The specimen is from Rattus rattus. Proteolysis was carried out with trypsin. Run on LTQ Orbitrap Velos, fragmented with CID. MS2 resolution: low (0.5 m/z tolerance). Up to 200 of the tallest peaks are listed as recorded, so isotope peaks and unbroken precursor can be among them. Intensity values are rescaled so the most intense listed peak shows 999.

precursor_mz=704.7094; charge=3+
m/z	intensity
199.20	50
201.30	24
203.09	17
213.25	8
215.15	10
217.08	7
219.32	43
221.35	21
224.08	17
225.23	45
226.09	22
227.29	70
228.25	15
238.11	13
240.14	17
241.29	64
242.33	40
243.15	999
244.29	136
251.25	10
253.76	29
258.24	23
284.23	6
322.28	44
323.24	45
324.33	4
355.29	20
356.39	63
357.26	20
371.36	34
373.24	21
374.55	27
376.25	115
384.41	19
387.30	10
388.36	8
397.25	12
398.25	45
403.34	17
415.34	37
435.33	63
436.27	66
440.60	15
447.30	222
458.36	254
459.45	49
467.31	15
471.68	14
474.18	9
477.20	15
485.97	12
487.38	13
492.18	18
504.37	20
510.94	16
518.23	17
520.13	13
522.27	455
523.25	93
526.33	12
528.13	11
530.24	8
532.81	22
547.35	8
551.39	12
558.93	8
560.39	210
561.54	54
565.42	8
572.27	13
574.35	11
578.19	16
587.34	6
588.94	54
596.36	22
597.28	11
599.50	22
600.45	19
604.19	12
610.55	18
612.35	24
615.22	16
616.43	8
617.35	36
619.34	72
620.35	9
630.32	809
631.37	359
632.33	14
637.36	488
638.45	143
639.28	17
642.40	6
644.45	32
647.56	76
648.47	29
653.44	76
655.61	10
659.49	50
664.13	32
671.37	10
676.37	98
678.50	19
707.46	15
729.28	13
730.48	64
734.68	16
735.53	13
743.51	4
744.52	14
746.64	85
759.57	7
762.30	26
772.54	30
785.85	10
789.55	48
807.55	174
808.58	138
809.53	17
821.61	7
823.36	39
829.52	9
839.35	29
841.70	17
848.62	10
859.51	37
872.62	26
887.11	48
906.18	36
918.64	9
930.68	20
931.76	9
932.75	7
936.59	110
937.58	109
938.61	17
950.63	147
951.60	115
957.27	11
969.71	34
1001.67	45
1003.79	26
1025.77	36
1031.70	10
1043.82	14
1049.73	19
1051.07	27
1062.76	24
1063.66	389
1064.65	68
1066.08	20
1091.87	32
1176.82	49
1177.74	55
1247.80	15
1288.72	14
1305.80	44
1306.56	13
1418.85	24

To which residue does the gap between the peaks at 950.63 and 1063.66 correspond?
Peak-to-peak difference 113.03; matches leucine or isoleucine (L/I), residue mass 113.08.

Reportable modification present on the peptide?
Yes, namely an iTRAQ 8-plex tag on the N-terminus and oxidation on M16.

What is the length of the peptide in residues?
The peptide has 17 residues.

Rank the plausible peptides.
1. [iTRAQ8plex]-AALSSSELLELGDSLM[Oxidation]R - 0.99

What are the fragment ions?
322.28 [y2] | 376.25 [b1] | 435.33 [y3] | 447.30 [b2] | 504.37 [y4-18] | 522.27 [y4] | 523.25 [y4 isotope] | 560.39 [b3] | 561.54 [b3 isotope] | 588.94 [b9^2] | 637.36 [y5] | 638.45 [y5 isotope] | 647.56 [b4] | 648.47 [b4 isotope] | 653.44 [b10^2] | 676.37 [y6-18] | 807.55 [y7] | 936.59 [y8] | 950.63 [b7] | 969.71 [b16^2] | 1063.66 [b8] | 1064.65 [b8 isotope] | 1176.82 [b9] | 1305.80 [b10] | 1418.85 [b11]

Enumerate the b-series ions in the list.
b1, b2, b3, b4, b7, b8, b9, b10, b11 and b16.

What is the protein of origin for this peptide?
Ankyrin repeat and IBR domain-containing protein 1 (Ankib1, D4A731, Rattus norvegicus), residues 909 to 925.